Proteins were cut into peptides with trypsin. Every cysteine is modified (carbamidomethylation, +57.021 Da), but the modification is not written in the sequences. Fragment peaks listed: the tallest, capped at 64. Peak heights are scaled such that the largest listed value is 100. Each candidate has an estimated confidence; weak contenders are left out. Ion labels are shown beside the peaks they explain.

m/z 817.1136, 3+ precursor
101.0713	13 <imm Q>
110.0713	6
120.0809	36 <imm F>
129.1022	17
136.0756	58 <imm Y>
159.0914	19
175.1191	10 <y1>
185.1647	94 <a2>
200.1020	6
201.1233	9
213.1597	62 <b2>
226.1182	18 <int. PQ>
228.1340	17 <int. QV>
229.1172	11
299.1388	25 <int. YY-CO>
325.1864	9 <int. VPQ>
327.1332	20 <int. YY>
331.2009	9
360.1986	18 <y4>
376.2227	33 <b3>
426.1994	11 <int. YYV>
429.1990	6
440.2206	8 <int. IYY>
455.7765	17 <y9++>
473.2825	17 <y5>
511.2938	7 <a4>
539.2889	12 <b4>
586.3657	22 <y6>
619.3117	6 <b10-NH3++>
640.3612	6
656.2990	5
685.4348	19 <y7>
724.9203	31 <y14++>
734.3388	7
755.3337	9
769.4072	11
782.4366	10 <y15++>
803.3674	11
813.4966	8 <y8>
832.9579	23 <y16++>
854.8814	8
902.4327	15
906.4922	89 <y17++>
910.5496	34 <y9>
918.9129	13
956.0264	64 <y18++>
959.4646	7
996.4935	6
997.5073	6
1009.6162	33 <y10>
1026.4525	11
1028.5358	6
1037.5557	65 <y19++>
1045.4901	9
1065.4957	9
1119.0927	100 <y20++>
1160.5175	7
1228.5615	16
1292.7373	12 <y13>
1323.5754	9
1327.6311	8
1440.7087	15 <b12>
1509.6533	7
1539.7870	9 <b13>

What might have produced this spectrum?
VIYYVFTDRPADVPQVILGAGR, 0.99